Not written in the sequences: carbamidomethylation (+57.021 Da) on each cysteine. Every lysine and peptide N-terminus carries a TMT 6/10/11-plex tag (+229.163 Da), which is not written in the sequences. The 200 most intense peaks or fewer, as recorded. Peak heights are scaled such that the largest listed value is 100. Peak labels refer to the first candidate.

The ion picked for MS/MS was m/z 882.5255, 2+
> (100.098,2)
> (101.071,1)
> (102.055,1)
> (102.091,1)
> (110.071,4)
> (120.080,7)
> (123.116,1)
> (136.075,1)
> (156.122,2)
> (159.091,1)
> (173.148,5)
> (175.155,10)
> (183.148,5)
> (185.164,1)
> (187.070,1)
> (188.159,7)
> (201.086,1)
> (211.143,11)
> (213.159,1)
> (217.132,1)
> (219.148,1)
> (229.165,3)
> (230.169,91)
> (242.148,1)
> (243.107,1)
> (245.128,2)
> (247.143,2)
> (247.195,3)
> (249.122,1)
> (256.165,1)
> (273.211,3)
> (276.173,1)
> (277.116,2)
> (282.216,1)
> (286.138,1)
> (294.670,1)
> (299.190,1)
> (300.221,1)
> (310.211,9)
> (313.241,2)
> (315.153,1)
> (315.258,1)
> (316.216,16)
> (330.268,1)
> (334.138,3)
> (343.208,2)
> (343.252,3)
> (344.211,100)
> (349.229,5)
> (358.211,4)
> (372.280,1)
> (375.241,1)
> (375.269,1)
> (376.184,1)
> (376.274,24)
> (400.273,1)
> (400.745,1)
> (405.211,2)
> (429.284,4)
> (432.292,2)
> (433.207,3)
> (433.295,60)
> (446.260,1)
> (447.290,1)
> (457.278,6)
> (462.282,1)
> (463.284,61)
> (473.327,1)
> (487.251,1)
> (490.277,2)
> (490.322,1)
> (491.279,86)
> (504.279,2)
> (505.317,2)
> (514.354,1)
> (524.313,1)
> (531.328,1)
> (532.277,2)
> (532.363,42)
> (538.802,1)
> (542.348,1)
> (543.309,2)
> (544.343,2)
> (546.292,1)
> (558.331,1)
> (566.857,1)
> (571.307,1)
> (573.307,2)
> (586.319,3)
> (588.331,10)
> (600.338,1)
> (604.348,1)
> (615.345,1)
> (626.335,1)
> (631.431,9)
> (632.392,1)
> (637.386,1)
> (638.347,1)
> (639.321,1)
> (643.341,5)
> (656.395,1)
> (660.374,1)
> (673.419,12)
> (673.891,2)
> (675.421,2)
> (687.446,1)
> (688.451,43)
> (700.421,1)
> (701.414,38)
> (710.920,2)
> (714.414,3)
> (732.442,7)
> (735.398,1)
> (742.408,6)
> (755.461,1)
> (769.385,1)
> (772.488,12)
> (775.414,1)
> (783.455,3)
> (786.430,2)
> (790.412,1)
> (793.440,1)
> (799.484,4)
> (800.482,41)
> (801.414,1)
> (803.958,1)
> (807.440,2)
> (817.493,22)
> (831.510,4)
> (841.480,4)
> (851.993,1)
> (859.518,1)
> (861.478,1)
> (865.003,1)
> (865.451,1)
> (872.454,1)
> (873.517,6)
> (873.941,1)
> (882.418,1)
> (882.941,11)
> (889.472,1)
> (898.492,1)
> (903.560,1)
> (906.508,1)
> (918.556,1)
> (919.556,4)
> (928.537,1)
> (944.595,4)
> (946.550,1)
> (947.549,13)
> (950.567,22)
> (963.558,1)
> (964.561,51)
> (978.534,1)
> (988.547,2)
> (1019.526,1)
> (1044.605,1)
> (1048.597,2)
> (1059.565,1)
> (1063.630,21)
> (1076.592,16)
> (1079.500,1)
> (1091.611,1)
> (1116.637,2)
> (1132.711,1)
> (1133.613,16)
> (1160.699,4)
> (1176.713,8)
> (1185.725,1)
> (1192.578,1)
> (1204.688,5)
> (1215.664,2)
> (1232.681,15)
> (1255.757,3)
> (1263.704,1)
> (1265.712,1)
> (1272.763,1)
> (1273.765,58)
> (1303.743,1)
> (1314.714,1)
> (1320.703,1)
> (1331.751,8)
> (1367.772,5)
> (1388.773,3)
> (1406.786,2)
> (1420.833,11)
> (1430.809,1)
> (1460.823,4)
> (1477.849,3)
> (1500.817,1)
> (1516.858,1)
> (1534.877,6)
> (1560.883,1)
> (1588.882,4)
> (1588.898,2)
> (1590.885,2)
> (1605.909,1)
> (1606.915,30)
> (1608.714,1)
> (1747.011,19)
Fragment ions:
* 376.274 = y1 +K
* 433.295 = y2 +G
* 532.363 = y3 +V
* 631.431 = y4 +V
* 688.451 = y5 +G
* 817.493 = y6 +E
* 964.561 = y7 +F
* 1063.630 = y8 +V
* 1176.713 = y9 +L
* 1273.765 = y10 +P
* 637.386 = y10++
* 1420.833 = y11 +F
* 710.920 = y11++
* 344.211 = b1 +N
* 491.279 = b2 +F
* 588.331 = b3 +P
* 701.414 = b4 +L
* 800.482 = b5 +V
* 947.549 = b6 +F
* 1076.592 = b7 +E
* 1133.613 = b8 +G
* 1232.681 = b9 +V
* 1331.751 = b10 +V
* 1388.773 = b11 +G
* 514.354 = y3-H2O
* 799.484 = y6-H2O
* 946.550 = y7-H2O
* 1255.757 = y10-H2O
* 571.307 = b3-NH3
* 783.455 = b5-NH3
* 1059.565 = b7-NH3
* 1215.664 = b9-NH3
* 1314.714 = b10-NH3
* 316.216 = a1
* 463.284 = a2
* 673.419 = a4
* 772.488 = a5
* 919.556 = a6
* 1048.597 = a7
* 1204.688 = a9
* 873.517 = p-H2O++
* 183.148 = int(PL-CO)
* 185.164 = int(LV-CO)
* 187.070 = int(EG)
* 211.143 = int(PL)
* 213.159 = int(LV)
* 217.132 = int(FP-CO)
* 219.148 = int(VF-CO)
* 245.128 = int(FP)
* 247.143 = int(VF)
* 249.122 = int(FE-CO)
* 256.165 = int(GVV)
* 277.116 = int(FE)
* 286.138 = int(EGV)
* 310.211 = int(PLV)
* 334.138 = int(FEG)
* 358.211 = int(FPL)
* 376.184 = int(VFE)
* 433.207 = int(VFEG)
* 457.278 = int(FPLV)
* 586.319 = int(PLVFE)
* 643.341 = int(PLVFEG)
* 102.055 = imm E
* 120.080 = imm F
* 230.169 = cleaved tag
Best match: NFPLVFEGVVGK
Estimated confidence: 0.99
Lower-ranked matches: -
Chemical formula: C79[13C]8H136N16[15N]2O20 | Theoretical neutral mass: 1763.0387 Da | Precursor mass error: -1.3 ppm | Intensity explained: 77% | Cleavages seen: 11 of 11 | Order taken from the database: none

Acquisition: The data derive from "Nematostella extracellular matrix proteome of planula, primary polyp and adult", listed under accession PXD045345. Origin (species): Nematostella vectensis. Recorded for this sample: material: decellularized mesoglea (extracellular matrix). The protease used was trypsin. What were the spectra measured on? Q Exactive.